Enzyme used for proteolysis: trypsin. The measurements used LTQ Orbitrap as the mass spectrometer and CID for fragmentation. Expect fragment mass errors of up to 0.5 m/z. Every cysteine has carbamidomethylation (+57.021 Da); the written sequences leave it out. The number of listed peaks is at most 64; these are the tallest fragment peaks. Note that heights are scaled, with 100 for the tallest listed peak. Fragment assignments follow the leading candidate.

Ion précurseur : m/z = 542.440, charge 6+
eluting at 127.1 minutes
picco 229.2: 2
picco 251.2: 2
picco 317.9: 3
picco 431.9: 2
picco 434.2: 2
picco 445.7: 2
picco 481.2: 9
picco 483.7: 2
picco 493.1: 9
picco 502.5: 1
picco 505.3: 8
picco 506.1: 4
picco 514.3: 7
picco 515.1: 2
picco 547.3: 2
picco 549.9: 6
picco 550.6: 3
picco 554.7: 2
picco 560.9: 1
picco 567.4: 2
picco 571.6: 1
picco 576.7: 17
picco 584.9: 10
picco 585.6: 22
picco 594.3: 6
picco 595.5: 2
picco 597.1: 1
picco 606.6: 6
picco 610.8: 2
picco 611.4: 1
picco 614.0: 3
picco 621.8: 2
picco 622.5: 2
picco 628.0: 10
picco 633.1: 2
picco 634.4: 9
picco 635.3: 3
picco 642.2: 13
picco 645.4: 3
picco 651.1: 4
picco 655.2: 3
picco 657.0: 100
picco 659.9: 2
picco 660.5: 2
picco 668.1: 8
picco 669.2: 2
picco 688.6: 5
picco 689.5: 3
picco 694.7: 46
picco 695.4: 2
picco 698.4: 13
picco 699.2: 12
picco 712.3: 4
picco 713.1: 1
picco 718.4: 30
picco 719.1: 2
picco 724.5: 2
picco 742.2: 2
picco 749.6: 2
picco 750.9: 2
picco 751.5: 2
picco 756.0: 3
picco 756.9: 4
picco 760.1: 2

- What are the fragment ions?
  * 481.2 = b4
* 584.9 = y14+++
* 585.6 = b11++
* 594.3 = b5
* 595.5 = b5 13C
* 628.0 = y15+++
* 634.4 = y5
* 635.3 = y5 13C
* 642.2 = b12++
* 657.0 = y16+++
* 694.7 = y17+++
* 718.4 = y18+++ or b19+++

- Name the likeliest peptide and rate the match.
  HLDDLKGTFAALSELHCDKLHVDPENFK (prob. 0.99)

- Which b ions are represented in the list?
  b4, b5, b11 and b12.

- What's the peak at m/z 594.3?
  mz=594.3; ion=b5; description=the first 5 residues (HLDDL), charge 1+